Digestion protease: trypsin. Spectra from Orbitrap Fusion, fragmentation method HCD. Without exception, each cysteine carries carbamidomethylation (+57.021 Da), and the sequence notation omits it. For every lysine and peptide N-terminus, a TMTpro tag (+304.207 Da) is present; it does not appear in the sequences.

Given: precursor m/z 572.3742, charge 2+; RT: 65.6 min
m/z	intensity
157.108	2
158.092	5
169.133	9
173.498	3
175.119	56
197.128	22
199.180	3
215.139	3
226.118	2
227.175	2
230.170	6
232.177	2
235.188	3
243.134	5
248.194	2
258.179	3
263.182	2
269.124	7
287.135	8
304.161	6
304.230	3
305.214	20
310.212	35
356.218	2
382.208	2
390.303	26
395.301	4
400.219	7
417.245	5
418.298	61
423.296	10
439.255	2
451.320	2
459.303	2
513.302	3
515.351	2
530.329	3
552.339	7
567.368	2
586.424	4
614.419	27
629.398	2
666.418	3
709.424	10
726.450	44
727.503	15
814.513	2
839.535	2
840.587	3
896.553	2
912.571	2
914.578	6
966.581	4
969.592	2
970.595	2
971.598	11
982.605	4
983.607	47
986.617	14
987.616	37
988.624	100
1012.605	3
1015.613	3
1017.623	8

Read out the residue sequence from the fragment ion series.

The 2+ precursor ion, m/z 572.3742, has neutral mass 1142.734 Da.

The y series is read from the C-terminus and starts from water plus a proton (19.018):
y1 175.119: +156.101 = R
y2 304.161: +129.042 = E
y3 417.245: +113.084 = L/I
y4 530.329: +113.084 = L/I
y5 629.398: +99.069 = V
y6 726.450: +97.052 = P
End of the y ladder to MH+: 417.29 = L/I with the terminal +304.21

b series, N-terminal end first, starting from the mass of a proton (1.007):
b1 418.298: +417.291 = L/I with the terminal +304.21
b2 515.351: +97.053 = P
b3 614.419: +99.068 = V
b4 727.503: +113.084 = L/I
b5 840.587: +113.084 = L/I
Delta (MH+ - H2O - last b): 285.14 = a gap that could be E + R, or V + W

We match the spectrum to IPVIIER, calculated mass 1142.735 Da. These steps cannot tell L from I.

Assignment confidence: secure
Ions assigned:
y1-H2O 157.108
y1-NH3 158.092
internal PV-CO 169.133
y1 175.119
internal PV 197.128
internal II-CO 199.180
internal IE-CO 215.139
internal II 227.175
internal IE 243.134
y2-NH3 287.135
y2 304.161
intact tag 305.214
internal PVI 310.212
internal IIE 356.218
a1 390.303
y3-NH3 400.219
y3 417.245
b1 418.298
internal PVII 423.296
y4-NH3 513.302
b2 515.351
y4 530.329
internal PVIIE 552.339
a3 586.424
b3 614.419
y5 629.398
y6-NH3 709.424
y6 726.450
b4 727.503
b5 840.587